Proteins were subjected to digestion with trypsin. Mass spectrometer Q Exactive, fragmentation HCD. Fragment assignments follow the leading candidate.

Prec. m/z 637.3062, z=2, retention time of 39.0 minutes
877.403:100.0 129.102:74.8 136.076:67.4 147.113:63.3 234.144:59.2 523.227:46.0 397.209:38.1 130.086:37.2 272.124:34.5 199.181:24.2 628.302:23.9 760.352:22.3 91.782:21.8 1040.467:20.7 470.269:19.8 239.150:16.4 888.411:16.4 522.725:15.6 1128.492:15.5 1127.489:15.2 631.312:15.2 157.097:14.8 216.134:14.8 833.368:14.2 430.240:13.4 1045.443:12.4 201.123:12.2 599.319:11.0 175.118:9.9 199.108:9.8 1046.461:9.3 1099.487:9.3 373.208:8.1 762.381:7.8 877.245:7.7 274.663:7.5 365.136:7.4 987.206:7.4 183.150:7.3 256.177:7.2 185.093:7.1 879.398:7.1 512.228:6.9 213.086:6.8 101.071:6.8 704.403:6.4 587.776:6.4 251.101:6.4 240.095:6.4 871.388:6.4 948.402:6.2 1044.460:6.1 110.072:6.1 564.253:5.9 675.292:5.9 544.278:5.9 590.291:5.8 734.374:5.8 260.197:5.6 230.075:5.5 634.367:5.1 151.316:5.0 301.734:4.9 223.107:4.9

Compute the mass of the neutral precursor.
Result 1272.598 Da; calc: (m/z − 1.00728) × 2.

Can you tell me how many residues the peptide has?
Peptide length = 10 residues.

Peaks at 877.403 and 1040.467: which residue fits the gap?
The observed gap, 163.064, agrees with the residue mass of tyrosine (Y), 163.063.

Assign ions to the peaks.
- y1-H2O, 129.102
- y1-NH3, 130.086
- Y immonium, 136.076
- y1, 147.113
- y2-H2O, 216.134
- int YS-CO, 223.107
- y2, 234.144
- b2-NH3, 239.150
- int YS, 251.101
- b2, 256.177
- y3, 397.209
- b4, 470.269
- y4, 512.228
- b9^2, 564.253
- y9^2, 587.776
- b5, 599.319
- parent-H2O^2, 628.302
- y5, 675.292
- b6, 762.381
- b7, 877.403
- b8, 1040.467
- b9, 1127.489
- b9+i, 1128.492

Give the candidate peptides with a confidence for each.
VRVDEYDYSK, 99%

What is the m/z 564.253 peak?
Ion b9^2 is the peak at m/z 564.253: the first 9 residues (VRVDEYDYS), charge 2+.

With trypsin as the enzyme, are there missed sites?
The sequence shows 1: after R2.

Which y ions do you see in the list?
y1, y2, y3, y4, y5 and y9.

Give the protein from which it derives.
Succinate dehydrogenase [ubiquinone] flavoprotein subunit, mitochondrial (Sdha, Q8K2B3), residues 599 to 608.